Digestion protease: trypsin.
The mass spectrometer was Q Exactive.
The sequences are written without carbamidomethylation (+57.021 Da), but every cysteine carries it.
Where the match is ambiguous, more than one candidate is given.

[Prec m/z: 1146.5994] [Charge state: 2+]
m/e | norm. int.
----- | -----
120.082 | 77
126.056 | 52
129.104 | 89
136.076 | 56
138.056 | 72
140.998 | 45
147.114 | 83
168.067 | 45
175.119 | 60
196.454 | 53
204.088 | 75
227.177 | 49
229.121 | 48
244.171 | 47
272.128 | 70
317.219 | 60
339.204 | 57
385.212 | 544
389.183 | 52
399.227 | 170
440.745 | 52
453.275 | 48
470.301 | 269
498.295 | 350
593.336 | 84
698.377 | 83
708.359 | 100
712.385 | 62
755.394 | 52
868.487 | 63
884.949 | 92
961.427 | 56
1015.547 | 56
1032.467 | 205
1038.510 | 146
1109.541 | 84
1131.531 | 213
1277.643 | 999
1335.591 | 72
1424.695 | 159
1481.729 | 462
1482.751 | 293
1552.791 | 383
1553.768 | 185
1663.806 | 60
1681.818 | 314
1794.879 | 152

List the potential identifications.
LGVDIIEAGFPAASKDDFEAVK, 0.99

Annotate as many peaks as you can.
m/z 147.114: y1+
m/z 317.219: y3+
m/z 593.336: y5+
m/z 708.359: y6+
m/z 1038.510: y9+
m/z 1109.541: y10+
m/z 1277.643: y12+
m/z 1424.695: y13+
m/z 1481.729: y14+
m/z 1552.791: y15+
m/z 1681.818: y16+
m/z 1794.879: y17+
m/z 385.212: b4+
m/z 498.295: b5+
m/z 868.487: b9+
m/z 1015.547: b10+
m/z 129.104: y1-H2O+
m/z 1663.806: y16-H2O+
m/z 470.301: a5+
m/z 227.177: II internal
m/z 229.121: DI internal
m/z 120.082: Imm-F

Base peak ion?
Peak m/z 1277.643 -> y12+: the last 12 residues (PAASKDDFEAVK), charge 1+.